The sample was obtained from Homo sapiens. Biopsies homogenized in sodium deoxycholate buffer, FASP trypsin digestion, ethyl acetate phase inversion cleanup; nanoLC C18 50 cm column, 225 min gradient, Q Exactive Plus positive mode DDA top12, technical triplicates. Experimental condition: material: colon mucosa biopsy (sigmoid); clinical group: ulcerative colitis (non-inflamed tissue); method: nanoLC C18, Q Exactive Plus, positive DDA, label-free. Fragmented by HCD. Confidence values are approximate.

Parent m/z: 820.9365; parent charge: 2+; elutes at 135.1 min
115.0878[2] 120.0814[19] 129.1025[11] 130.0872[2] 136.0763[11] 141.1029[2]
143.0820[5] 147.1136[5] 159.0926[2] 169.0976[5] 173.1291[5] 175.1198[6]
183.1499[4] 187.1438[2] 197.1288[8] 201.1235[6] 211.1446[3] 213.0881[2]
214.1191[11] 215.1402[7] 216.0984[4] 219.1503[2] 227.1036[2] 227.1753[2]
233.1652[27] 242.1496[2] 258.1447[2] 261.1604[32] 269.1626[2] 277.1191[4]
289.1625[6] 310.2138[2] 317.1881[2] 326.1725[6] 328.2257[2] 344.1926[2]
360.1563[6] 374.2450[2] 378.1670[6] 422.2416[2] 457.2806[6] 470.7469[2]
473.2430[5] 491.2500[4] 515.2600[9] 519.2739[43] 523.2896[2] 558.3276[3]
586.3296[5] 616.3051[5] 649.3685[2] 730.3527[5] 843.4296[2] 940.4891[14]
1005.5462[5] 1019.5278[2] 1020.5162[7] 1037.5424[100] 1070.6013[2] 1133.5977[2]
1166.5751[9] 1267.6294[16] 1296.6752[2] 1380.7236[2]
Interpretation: FLLTEPPLNTPENR
Confidence in the match: firm, 99%
Mods: none; Elemental formula: C74H117N19O23; Monoisotopic mass: 1639.8570 Da; Backbone bonds with an ion: 11 of 13; Protein: Actin-related protein 3 (ACTR3, P61158); Protein positions: 110-123; Neutral mass: 1639.858 Da; Stretches of unproven order: F1-L2, P11-E12
Annotated peaks:
115.0878[2](?) 120.0814[19](immonium F) 129.1025[11](?) 130.0872[2](?) 136.0763[11](?) 141.1029[2](?)
143.0820[5](?) 147.1136[5](?) 159.0926[2](?) 169.0976[5](?) 173.1291[5](?) 175.1198[6](y1)
183.1499[4](internal PL-28) 187.1438[2](internal LT-28) 197.1288[8](internal LT-18) 201.1235[6](?) 211.1446[3](internal PL) 213.0881[2](?)
214.1191[11](?) 215.1402[7](internal LT) 216.0984[4](internal NT) 219.1503[2](?) 227.1036[2](internal EP) 227.1753[2](internal LL)
233.1652[27](a2) 242.1496[2](?) 258.1447[2](?) 261.1604[32](b2) 269.1626[2](?) 277.1191[4](?)
289.1625[6](y2) 310.2138[2](internal LLT-18) 317.1881[2](?) 326.1725[6](?) 328.2257[2](internal LLT) 344.1926[2](?)
360.1563[6](?) 374.2450[2](b3) 378.1670[6](?) 422.2416[2](internal PPLN) 457.2806[6](b4-18) 470.7469[2](y8^2+)
473.2430[5](?) 491.2500[4](?) 515.2600[9](y4) 519.2739[43](y9^2+) 523.2896[2](internal PPLNT) 558.3276[3](?)
586.3296[5](b5-18) 616.3051[5](y5) 649.3685[2](?) 730.3527[5](y6) 843.4296[2](y7) 940.4891[14](y8)
1005.5462[5](?) 1019.5278[2](y9-18) 1020.5162[7](y9-17) 1037.5424[100](y9) 1070.6013[2](?) 1133.5977[2](?)
1166.5751[9](y10) 1267.6294[16](y11) 1296.6752[2](?) 1380.7236[2](y12)